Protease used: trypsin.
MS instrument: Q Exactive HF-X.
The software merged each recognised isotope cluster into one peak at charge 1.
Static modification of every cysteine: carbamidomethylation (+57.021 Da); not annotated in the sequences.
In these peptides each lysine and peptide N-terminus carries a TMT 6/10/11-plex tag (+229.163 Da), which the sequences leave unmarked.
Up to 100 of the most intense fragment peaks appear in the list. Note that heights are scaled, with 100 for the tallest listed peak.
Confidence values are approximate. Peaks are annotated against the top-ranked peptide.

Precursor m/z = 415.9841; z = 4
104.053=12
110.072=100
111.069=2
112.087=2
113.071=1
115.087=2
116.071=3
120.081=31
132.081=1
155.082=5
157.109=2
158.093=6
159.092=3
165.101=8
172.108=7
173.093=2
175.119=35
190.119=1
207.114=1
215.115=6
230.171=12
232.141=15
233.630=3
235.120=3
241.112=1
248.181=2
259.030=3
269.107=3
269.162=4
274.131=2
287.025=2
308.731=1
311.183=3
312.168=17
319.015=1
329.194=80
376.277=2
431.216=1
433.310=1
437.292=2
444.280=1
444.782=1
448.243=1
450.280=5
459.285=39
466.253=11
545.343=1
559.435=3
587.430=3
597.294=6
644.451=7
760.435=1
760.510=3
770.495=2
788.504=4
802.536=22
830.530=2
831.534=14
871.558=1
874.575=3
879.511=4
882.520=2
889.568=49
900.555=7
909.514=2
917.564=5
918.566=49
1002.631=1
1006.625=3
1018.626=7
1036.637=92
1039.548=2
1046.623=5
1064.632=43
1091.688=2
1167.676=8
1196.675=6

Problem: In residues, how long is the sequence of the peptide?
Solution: 10 residues in total.

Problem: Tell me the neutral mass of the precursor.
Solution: (m/z − 1.00728) × 4 = 1659.907 Da.

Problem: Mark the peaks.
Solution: y1 +R = 175.119, y2 +G = 232.141, y3 +P = 329.194, y3++ = 165.101, y4 +H = 466.253, y4++ = 233.630, y5 +M = 597.294, b1 +K = 587.430, b2 +G = 644.451, b3 +W = 830.530, b4 +S = 917.564, b4++ = 459.285, b5 +F = 1064.632, y1-H2O = 157.109, y1-NH3 = 158.093, y2-NH3 = 215.115, y3-H2O = 311.183, y3-NH3 = 312.168, y4-H2O = 448.243, b4-H2O++ = 450.280, b5-H2O = 1046.623, a1 = 559.435, a3 = 802.536, a4 = 889.568, a5 = 1036.637, PG internal = 155.082, HP internal = 235.120, MH-CO internal = 241.112, MH internal = 269.107, imm. M = 104.053, imm. H = 110.072, imm. R-NH3 = 112.087, imm. F = 120.081, imm. W = 159.092, whole tag = 230.171

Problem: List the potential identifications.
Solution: KGWSFMHPGR (99%)

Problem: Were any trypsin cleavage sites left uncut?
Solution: 1 missed, following K1.

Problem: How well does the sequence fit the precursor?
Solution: We calculate m/z 415.9841, so the error is 0.0 ppm.

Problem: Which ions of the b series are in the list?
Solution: b1, b2, b3, b4 and b5.